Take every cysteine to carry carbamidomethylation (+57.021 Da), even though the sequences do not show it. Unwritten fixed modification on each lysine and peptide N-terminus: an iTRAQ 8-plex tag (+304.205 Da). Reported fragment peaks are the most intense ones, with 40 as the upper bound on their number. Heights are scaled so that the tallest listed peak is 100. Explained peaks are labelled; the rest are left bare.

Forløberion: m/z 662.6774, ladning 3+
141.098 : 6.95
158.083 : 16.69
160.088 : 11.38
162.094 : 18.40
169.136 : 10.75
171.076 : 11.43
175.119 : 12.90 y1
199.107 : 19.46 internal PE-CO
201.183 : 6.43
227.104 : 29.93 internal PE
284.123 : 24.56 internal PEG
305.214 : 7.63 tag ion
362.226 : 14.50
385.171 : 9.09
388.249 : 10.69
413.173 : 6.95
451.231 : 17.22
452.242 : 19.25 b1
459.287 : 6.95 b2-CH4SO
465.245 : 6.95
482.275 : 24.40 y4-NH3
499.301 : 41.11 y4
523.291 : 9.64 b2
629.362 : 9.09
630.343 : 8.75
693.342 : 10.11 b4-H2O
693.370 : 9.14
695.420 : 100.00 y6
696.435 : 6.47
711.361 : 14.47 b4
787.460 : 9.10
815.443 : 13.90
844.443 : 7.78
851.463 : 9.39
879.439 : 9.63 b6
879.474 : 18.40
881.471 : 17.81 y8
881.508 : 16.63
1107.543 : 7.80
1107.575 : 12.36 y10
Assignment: M[Oxidation]ATSPAPEGEPVPQVR
Confidence: high, 99%
Modified residues: oxidation on M1; Molecular formula: C78[13C]7H140N23[15N]O28S; Mass error: -4.6 ppm; Measured neutral mass: 1985.010 Da; Order not fixed by the main ion series: T3-S4, P5-A6, P7-E8, G9-E10, P11-V12, P13-V15

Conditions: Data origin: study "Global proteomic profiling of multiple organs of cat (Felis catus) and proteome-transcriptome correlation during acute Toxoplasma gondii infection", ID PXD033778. Organism: Felis catus. The sample: time: 7 days post-infection. The protease here was trypsin. Instrument used: TripleTOF 5600.